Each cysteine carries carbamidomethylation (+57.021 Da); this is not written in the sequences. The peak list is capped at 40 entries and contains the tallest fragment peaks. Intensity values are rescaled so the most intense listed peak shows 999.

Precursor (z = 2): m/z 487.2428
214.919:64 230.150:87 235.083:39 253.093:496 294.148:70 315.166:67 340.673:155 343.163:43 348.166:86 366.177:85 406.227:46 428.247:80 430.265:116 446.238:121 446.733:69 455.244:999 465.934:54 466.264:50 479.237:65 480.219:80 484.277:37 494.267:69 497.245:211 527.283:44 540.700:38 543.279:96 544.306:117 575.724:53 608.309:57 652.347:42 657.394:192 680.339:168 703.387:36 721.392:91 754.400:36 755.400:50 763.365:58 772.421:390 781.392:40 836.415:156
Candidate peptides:
* HDINK[+72.0211]M[+15.9949]K (confidence 0.75)
Observed mass: 972.471 Da
Ions assigned: 230.150 -> y2-CH4SO | 235.083 -> b2-H2O | 253.093 -> b2 | 294.148 -> y2 | 340.673 -> b5++ | 343.163 -> internal DIN | 348.166 -> b3-H2O | 366.177 -> b3 | 428.247 -> internal INK[+72.0211] | 430.265 -> y3-CH4SO | 455.244 -> precursor-CH4SO++ | 480.219 -> b4 | 494.267 -> y3 | 543.279 -> internal DINK[+72.0211] | 544.306 -> y4-CH4SO | 608.309 -> y4 | 657.394 -> y5-CH4SO | 680.339 -> b5 | 721.392 -> y5 | 772.421 -> y6-CH4SO | 836.415 -> y6

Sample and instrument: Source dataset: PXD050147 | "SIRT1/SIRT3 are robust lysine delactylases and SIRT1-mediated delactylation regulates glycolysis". The specimen is from Homo sapiens. The sample: strain: HepG2; material: cells; health: hepatoblastoma; genotype: SIRT1 knockout; extract: lysine lactylation peptide enrichment (pan anti-Kla). Digestion of the proteins employed trypsin. The fragmentation method was HCD, and the measurements were made on Q Exactive HF.